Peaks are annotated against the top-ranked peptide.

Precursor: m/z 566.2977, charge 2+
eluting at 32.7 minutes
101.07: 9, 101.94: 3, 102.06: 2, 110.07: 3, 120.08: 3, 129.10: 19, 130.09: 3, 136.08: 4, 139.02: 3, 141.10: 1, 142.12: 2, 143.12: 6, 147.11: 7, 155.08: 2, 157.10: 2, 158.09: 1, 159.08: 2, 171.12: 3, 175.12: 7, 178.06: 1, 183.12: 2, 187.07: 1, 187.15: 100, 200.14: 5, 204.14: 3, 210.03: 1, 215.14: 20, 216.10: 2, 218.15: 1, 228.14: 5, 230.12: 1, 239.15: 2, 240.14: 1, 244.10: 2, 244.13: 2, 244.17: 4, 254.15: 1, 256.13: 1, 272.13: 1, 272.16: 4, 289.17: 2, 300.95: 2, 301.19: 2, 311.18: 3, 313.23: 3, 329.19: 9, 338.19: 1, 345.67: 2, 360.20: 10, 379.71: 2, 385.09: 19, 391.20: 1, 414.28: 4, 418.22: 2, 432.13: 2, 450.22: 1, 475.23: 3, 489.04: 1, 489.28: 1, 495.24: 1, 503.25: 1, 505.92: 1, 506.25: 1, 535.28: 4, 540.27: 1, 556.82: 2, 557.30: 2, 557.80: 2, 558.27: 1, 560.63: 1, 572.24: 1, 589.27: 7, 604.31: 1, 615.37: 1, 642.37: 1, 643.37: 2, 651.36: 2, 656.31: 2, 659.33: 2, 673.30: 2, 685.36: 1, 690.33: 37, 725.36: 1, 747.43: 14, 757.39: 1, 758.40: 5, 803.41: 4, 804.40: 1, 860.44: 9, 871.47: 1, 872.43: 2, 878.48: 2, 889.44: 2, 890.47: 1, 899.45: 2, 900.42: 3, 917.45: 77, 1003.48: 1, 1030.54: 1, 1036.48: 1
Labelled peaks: 175.12 = y1 +R; 289.17 = y2 +N; 360.20 = y3 +A; 475.23 = y4 +D; 589.27 = y5 +N; 690.33 = y6 +T; 345.67 = y6 2+; 803.41 = y7 +I; 860.44 = y8 +G; 917.45 = y9 +G; 1030.54 = y10 +L; 215.14 = b2 +TL; 272.16 = b3 +G; 329.19 = b4 +G; 158.09 = y1-NH3; 572.24 = y5-NH3; 673.30 = y6-NH3; 899.45 = y9-H2O; 900.42 = y9-NH3; 450.22 = y9-H2O 2+; 254.15 = b3-H2O; 311.18 = b4-H2O; 187.15 = a2; 244.17 = a3; 301.19 = a4; 143.12 = int(LG-CO); 159.08 = int(DA-CO); 171.12 = int(LG); 187.07 = int(DA); 216.10 = int(TN); 228.14 = int(LGG)
Candidates, best first: {"TLGGITNDANR": "99%"}
Mods: none; Theoretical neutral mass: 1130.5680 Da; Share of listed intensity explained: 64%; Bond coverage: 10 of 10

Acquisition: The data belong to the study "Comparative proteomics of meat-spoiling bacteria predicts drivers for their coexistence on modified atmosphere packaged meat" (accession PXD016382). Sample details: material: bacterial cells; medium: meat simulation medium; time: exponential growth phase. Digestion protease: trypsin. Instrument = Q Exactive HF-X; fragmentation = HCD.